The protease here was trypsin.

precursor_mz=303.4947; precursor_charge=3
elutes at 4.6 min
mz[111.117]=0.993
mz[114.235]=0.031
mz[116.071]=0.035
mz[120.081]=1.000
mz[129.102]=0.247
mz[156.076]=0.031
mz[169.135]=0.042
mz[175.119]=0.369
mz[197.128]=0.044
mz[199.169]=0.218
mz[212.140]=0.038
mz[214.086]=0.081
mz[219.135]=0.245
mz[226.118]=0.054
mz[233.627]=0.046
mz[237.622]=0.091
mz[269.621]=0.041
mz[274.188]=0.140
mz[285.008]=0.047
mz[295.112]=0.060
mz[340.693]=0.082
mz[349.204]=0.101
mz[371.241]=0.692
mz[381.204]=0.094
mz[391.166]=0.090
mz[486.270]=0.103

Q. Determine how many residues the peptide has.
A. The peptide has 7 residues.

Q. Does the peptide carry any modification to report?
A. Yes - oxidation on M2.

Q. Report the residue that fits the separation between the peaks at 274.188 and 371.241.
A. The spacing comes out at 97.053. That corresponds to proline (P), residue mass 97.053.

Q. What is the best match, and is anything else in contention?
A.
1) FM(ox)KDPVR: 99%

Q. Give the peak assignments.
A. 175.119 (y1), 274.188 (y2), 371.241 (y3), 486.270 (y4), 381.204 (y6^2), 295.112 (b2), 269.621 (b4^2), 349.204 (y6-CH4SO^2), 169.135 (internal-PV-CO), 197.128 (internal-PV), 391.166 (internal-M(ox)KD), 120.081 (Imm-F)

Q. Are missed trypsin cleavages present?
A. Yes: after K3 (1 in all).

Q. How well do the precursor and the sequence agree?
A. From the calculated m/z, 303.4935, an error of +4.1 ppm follows.

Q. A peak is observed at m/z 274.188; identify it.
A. The peak at m/z 274.188 is y2: the last 2 residues (VR), charge 1+.

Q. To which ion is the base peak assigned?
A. The identity of the m/z 120.081 peak is Imm-F: the immonium ion of phenylalanine.